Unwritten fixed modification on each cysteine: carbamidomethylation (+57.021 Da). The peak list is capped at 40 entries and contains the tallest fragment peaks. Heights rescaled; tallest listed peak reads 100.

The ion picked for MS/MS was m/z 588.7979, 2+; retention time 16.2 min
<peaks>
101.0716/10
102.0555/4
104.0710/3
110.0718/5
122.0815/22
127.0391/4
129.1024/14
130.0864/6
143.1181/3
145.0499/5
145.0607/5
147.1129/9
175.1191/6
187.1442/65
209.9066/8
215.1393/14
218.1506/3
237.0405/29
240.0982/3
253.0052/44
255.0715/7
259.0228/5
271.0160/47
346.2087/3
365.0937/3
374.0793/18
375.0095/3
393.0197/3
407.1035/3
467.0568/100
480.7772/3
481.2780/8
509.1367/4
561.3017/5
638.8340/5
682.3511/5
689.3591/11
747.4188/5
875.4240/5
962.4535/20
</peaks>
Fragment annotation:
101.0716 imm Q
102.0555 imm E
129.1024 y(1)-H2O+
130.0864 y(1)-NH3+
147.1129 y(1)+
187.1442 a(2)+
215.1393 b(2)+
218.1506 y(2)+
346.2087 y(3)+
561.3017 y(5)+
689.3591 y(7)+
875.4240 y(9)+
962.4535 y(10)+
Proposed sequence: TLSGEGASQQAK
How sure: secure, 99%
Chemical formula: C47H81N15O20
Calculated mass: 1175.5782 Da
Precursor mass error: +2.6 ppm
Explained intensity: 32%
Bond coverage: 7 of 11
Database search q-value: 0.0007
Precursor neutral mass: 1175.581 Da
Stretches of unproven order: T1-L2, G4-E5, G6-A7, S8-Q9

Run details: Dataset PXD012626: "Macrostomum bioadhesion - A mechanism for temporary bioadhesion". The biological material was derived from Macrostomum lignano. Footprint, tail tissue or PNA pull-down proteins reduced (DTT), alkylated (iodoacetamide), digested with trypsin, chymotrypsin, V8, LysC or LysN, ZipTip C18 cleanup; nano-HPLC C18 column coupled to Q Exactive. Experimental condition: strain: DV1. Protein digestion was performed with trypsin. Data were collected with HCD fragmentation on Q Exactive.